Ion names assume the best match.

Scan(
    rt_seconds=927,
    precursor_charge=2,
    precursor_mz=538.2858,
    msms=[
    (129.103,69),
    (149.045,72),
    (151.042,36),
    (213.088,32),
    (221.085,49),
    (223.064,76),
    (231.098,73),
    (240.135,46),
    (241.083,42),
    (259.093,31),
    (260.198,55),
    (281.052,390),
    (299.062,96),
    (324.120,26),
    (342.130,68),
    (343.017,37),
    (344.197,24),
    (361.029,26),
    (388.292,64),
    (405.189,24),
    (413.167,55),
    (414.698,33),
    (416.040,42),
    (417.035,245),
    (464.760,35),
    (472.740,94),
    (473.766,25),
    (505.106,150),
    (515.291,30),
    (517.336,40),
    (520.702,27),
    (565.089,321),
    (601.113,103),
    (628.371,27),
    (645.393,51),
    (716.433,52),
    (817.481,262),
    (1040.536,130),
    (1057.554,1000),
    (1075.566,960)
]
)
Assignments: 260.198 y2+, 388.292 y3+, 517.336 y4+, 645.393 y5+, 716.433 y6+, 817.481 y7+, 473.766 y8++, 259.093 b2+, 472.740 b8++, 628.371 y5-NH3+, 464.760 y8-H2O++, 241.083 b2-H2O+, 342.130 b3-H2O+, 413.167 b4-H2O+, 231.098 a2+, 1075.566 p+
Possible peptides: {"EETAQEKKL": 0.99}
PTMs: none
Molecular formula: C45H78N12O18
Precursor error: +1.2 ppm
Intensity explained: 39%
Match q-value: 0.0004
From protein: U3 small nucleolar RNA-interacting protein 2 (RRP9, O43818)
Species: Homo sapiens
Neutral mass: 1074.557 Da

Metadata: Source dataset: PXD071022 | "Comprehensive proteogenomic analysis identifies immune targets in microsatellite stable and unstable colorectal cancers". The sample is from Homo sapiens. Experimental condition: material: primary tumor tissue (colon); clinical group: colorectal signet ring cell carcinoma; extract: HLA class I peptides (W6/32 immunoprecipitation). Which protease was used? None; the peptides were measured undigested. The data come from Orbitrap Ascend.